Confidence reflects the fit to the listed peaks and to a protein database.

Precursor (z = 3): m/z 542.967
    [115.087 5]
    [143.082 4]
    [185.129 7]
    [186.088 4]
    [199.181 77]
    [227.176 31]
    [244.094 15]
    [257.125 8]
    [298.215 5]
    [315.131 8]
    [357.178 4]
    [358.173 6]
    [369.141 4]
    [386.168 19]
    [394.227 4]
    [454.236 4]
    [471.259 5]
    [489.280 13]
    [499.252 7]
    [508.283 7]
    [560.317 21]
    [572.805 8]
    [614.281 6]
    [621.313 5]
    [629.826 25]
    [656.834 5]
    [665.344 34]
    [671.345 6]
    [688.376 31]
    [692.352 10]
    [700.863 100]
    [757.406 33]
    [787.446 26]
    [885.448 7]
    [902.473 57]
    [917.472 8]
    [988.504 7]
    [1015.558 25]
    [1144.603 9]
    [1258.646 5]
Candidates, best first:
#1 ILAANEIDVQAGREK [99%]
Intensity explained: 93%; Cleavages seen: 11 of 14; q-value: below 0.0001; Precursor neutral mass: 1625.879 Da; Order not shown by the fragments: G12-K15
What each peak is: 489.280 y4 | 560.317 y5 | 688.376 y6 | 787.446 y7 | 394.227 y7++ | 902.473 y8 | 1015.558 y9 | 508.283 y9++ | 1144.603 y10 | 572.805 y10++ | 1258.646 y11 | 629.826 y11++ | 665.344 y12++ | 700.863 y13++ | 757.406 y14++ | 227.176 b2 | 298.215 b3 | 671.345 y6-NH3 | 885.448 y8-NH3 | 621.313 y11-NH3++ | 656.834 y12-NH3++ | 692.352 y13-NH3++ | 199.181 a2 | 115.087 int AA-CO | 143.082 int AA | 185.129 int LA | 186.088 int AN | 244.094 int NE | 257.125 int AAN | 315.131 int ANE | 357.178 int NEI | 386.168 int AANE

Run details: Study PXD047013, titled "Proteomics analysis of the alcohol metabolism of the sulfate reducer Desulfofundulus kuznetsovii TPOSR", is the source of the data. The analysed material came from Desulfofundulus sp. TPOSR. Recorded for this sample: strain: TPOSR (DSM 110707); genome: GCF_011393055.1; material: cells; treatment: lactate (20 mM) as electron donor; time: mid-exponential phase. Proteolytic enzyme: trypsin. Instrument used: Orbitrap Exploris 480. Fragmentation used: HCD.